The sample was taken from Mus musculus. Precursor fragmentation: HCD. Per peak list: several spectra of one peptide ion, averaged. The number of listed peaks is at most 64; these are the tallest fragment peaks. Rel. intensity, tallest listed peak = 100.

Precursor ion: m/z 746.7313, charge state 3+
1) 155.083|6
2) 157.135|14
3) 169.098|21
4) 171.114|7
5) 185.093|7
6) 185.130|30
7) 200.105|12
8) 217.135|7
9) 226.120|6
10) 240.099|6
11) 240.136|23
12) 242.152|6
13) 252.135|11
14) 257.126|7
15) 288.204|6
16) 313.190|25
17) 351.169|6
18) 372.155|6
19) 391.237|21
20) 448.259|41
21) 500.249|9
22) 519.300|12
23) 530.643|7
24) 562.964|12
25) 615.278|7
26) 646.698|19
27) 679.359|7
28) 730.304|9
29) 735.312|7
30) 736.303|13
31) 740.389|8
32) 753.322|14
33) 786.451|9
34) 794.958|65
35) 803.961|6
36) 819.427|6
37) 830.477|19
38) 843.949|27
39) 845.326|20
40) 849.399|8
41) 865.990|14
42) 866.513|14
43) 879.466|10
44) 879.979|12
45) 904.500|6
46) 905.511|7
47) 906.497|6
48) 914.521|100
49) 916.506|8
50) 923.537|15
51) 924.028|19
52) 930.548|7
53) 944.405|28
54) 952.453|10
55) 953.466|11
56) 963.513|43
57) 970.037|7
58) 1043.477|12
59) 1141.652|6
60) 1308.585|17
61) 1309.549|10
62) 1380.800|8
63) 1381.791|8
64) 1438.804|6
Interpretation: IAQPAAPPARPAS[Phospho]ALNLAGPFK, probability 0.99
Molecular formula: C99H161N28O29P | From protein: Synaptopodin-2 (Synpo2, Q91YE8) | Order taken from the database: I1-A2, P4-A5, P7-A12, A14-L17, P20-K22
Annotated peaks:
155.083 int(GP)
157.135 a2
169.098 int(PA)
185.130 b2
200.105 int(AQ)
226.120 int(QP)
240.136 int(PAA)
242.152 int(LAG)
313.190 b3
391.237 y3
448.259 y4
519.300 y5
794.958 y16-H3PO4(2+)
830.477 y17-H3PO4(2+)
843.949 y16(2+)
865.990 y18-H3PO4(2+)
879.466 y17(2+)
879.979 y17(2+) iso1
914.521 y19-H3PO4(2+)
924.028 b20-H3PO4(2+)
930.548 y9
963.513 y19(2+)
1141.652 b12